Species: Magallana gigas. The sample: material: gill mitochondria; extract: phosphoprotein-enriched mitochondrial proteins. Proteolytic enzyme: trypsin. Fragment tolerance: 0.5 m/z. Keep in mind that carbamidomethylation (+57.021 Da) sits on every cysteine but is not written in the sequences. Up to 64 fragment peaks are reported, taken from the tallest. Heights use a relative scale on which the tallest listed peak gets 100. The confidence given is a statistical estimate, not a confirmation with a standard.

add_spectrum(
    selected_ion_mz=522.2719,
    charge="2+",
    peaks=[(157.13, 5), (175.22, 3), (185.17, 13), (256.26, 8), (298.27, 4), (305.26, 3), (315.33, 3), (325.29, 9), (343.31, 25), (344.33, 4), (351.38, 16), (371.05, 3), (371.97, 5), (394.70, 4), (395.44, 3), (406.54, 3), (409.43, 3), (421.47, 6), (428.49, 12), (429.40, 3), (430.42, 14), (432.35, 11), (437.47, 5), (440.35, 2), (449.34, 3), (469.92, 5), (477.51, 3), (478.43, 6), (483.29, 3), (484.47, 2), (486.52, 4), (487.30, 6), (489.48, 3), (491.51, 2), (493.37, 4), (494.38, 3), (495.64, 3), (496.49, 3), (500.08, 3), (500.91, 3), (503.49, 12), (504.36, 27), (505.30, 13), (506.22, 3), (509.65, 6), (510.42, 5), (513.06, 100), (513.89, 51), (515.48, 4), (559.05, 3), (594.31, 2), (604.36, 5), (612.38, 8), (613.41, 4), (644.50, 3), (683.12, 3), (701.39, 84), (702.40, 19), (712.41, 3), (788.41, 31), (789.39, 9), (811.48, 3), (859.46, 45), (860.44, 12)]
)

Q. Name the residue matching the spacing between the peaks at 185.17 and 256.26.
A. The two peaks differ by 71.09; this matches alanine (A), residue mass 71.04.

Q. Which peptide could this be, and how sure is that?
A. ALASPGDPTSK
Estimated probability: 0.99

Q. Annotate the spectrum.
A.
y4 432.35
y6 604.36
y7 701.39
y7^2 351.38
y8 788.41
y9 859.46
y9^2 430.42
b2 185.17
b3 256.26
b4 343.31
b5 440.35
b7 612.38
b4-H2O 325.29
b7-H2O 594.31
a2 157.13
a4 315.33
prec-H2O^2 513.06
b7 isotope 613.41
y7 isotope 702.40
y8 isotope 789.39
y9 isotope 860.44

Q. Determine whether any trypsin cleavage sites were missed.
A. Missed cleavages: none.